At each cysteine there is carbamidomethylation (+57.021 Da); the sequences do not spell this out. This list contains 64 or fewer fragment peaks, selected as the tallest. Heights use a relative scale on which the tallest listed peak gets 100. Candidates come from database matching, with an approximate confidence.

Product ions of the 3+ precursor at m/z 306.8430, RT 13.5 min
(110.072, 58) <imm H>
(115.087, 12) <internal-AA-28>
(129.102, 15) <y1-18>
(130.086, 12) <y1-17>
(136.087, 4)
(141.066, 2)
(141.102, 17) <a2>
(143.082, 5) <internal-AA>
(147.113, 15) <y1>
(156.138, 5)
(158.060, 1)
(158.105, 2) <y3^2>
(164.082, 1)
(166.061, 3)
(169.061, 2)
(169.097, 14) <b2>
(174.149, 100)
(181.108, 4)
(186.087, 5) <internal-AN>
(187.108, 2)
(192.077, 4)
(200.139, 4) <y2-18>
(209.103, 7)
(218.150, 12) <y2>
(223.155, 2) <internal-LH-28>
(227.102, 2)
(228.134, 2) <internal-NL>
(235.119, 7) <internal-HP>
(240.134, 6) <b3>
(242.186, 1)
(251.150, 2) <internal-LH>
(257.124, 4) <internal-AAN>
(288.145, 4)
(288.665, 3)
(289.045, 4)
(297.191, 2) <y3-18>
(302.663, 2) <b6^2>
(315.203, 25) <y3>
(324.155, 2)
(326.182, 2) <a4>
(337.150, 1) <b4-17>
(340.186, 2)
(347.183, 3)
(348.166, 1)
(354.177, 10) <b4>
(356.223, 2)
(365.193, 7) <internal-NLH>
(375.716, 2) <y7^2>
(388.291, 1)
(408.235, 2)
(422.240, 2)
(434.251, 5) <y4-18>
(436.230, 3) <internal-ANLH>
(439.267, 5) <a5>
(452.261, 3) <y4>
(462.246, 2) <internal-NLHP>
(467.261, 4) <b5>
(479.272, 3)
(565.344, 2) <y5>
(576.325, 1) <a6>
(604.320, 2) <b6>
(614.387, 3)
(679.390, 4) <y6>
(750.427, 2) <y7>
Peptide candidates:
  PAANLHPAK, probability 0.99
Modifications: none; Calculated monoisotopic mass: 917.5083 Da; Mass error: -1.2 ppm; Matched intensity: 62%; Backbone bonds with an ion: 7 of 8; Source protein: DNA-dependent protein kinase catalytic subunit (PRKDC, P78527); Position in protein: 608-616; Protein's organism: Homo sapiens

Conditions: Sample species: Homo sapiens. The sample: material: T lymphocyte nuclei; extract: TiO2 phosphopeptide enrichment; silac mix: resting vs IL-2 stimulated 5 min. Note that fragmentation was by HCD.